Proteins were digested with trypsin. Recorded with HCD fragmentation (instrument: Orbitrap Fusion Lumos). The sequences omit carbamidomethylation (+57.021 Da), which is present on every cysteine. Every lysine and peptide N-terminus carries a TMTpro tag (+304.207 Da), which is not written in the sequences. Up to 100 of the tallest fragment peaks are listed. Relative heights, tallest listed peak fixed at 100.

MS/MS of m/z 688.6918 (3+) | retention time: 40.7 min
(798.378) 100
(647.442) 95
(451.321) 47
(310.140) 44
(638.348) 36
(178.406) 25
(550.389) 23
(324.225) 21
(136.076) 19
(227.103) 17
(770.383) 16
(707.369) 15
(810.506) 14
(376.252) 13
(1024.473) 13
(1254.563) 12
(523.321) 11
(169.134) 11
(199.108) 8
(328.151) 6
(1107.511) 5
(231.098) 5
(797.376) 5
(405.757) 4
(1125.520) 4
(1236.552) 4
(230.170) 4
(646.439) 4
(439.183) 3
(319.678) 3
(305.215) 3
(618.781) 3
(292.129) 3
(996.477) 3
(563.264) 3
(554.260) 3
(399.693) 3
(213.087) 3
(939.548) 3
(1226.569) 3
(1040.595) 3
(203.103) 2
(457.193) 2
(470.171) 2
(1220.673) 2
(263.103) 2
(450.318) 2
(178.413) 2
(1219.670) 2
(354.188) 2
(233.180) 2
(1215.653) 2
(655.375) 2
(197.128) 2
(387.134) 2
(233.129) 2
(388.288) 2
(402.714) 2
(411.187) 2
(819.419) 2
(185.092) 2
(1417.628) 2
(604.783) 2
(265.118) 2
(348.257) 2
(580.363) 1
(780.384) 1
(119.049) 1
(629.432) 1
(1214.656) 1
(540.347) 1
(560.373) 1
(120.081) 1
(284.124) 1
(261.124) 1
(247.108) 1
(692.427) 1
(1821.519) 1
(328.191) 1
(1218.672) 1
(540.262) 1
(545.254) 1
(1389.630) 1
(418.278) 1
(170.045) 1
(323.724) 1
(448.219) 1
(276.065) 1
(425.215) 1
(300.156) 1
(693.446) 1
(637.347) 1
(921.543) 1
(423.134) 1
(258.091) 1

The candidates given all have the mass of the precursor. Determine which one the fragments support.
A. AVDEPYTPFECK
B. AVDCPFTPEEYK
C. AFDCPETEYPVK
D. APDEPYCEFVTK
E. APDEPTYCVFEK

C = AFDCPETEYPVK.

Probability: 99%
Fragment annotation: 451.321 (y1); 550.389 (y2); 647.442 (y3); 324.225 (y3^2); 810.506 (y4); 405.757 (y4^2); 939.548 (y5); 1040.595 (y6); 376.252 (b1); 523.321 (b2); 638.348 (b3); 798.378 (b4); 1024.473 (b6); 1125.520 (b7); 1254.563 (b8); 1417.628 (b9); 629.432 (y3-H2O); 921.543 (y5-H2O); 1107.511 (b7-H2O); 1236.552 (b8-H2O); 348.257 (a1); 770.383 (a4); 996.477 (a6); 1226.569 (a8); 1389.630 (a9); 169.134 (int(PV-CO)); 197.128 (int(PV)); 199.108 (int(PE-CO)); 203.103 (int(ET-CO)); 213.087 (int(ET-H2O)); 227.103 (int(PE)); 231.098 (int(ET)); 233.129 (int(YP-CO)); 258.091 (int(CP)); 261.124 (int(YP)); 263.103 (int(FD)); 276.065 (int(DC)); 310.140 (int(PET-H2O)); 328.151 (int(PET)); 387.134 (int(CPE)); 423.134 (int(FDC)); 457.193 (int(PETE)); 120.081 (imm(F)); 136.076 (imm(Y)); 305.215 (tag ion)